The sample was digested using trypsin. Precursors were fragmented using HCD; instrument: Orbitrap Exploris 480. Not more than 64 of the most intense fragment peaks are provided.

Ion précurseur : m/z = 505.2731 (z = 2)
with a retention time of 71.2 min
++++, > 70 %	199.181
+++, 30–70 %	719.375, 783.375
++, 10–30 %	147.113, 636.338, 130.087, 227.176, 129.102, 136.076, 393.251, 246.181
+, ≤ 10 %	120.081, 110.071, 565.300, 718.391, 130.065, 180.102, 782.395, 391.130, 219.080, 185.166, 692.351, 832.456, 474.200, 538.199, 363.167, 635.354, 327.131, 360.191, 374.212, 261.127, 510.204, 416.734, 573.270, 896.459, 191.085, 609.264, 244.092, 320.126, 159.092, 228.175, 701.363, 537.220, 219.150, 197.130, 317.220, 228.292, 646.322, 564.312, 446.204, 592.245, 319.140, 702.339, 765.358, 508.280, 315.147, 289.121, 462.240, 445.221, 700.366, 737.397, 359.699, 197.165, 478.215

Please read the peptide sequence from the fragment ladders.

The precursor, m/z 505.2731 with charge state 2+, has neutral mass 1008.532 Da.

The y series is read from the C-terminus and starts from water plus a proton (19.018):
y1 147.113: +128.095 = K
y2 246.181: +99.068 = V
y3 393.251: +147.070 = F
y4 508.280: +115.029 = possibly D
y5 565.300: +57.020 = G
y6 636.338: +71.038 = A
y7 783.375: +147.037 = M(+15.99)
y8 896.459: +113.084 = L/I
Step from the last y ion to MH+: 113.08 = L/I

b ladder, read from the N-terminal end, beginning with a proton (1.007):
b2 227.176: +226.169 = possibly L/I + L/I
b3 374.212: +147.036 = M(+15.99)

Partial sequence: LLM(ox)AG<115.029>FVK. Read L as L or I.

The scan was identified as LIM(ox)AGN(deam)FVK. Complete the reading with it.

N(deam) accounts for the 115.029 gap (calc. 115.027).
Calculated mass 1008.531 Da; observed 1008.532 Da.

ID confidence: 0.99
Peak identities: imm. F at 120.081 | y1-H2O at 129.102 | y1-NH3 at 130.087 | y1 at 147.113 | int. M(ox)A-CO at 191.085 | a2 at 199.181 | int. M(ox)A at 219.080 | b2 at 227.176 | int. AGN(deam) at 244.092 | y2 at 246.181 | int. IM(ox) at 261.127 | int. GN(deam)F at 320.126 | b3 at 374.212 | int. M(ox)AGN(deam) at 391.130 | y3 at 393.251 | y4 at 508.280 | y5 at 565.300 | y6 at 636.338 | b7-CH4SO at 700.366 | y7-CH4SO at 719.375 | y7 at 783.375 | y8-CH4SO at 832.456 | y8 at 896.459